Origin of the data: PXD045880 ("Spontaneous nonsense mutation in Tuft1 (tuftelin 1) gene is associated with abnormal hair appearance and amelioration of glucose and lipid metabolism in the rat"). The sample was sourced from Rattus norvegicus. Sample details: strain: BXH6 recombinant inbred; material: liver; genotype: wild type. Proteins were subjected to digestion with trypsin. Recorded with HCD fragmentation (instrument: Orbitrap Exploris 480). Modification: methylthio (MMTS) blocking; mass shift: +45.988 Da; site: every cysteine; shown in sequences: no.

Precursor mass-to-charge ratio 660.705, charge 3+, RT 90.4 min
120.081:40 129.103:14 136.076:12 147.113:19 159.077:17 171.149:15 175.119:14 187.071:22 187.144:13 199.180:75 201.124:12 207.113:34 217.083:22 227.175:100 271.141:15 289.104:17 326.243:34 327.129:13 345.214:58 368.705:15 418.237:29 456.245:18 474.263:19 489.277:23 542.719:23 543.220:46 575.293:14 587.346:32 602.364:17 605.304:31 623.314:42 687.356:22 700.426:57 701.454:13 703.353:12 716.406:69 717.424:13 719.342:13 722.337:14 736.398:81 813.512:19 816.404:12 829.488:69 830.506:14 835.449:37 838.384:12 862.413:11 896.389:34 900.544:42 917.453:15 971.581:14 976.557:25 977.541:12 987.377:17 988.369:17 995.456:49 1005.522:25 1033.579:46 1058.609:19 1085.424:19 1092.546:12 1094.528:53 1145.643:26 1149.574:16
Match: GHEVTVLVSSASILIEPTK (confidence 99%)
Calculated mass: 1979.0939 Da
Intensity explained: 32%
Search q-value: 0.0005
Protein match: UDP-glucuronosyltransferase 2B1 (Ugt2b1, P09875)
Location: 50-68
Protein's organism: Rattus norvegicus
Precursor neutral mass: 1979.093 Da
Order taken from the database: G1-V6, P17-T18
Labelled peaks:
- y1-H2O, 129.103
- y1, 147.113
- y3, 345.214
- b7(2+), 368.705
- b8(2+), 418.237
- y4-H2O, 456.245
- y4, 474.263
- b12-H2O(2+), 575.293
- y5, 587.346
- b6-H2O, 605.304
- b6, 623.314
- y6, 700.426
- b7, 736.398
- y7, 813.512
- y8, 900.544
- y9, 971.581
- y10, 1058.609
- y11, 1145.643
- b12-H2O, 1149.574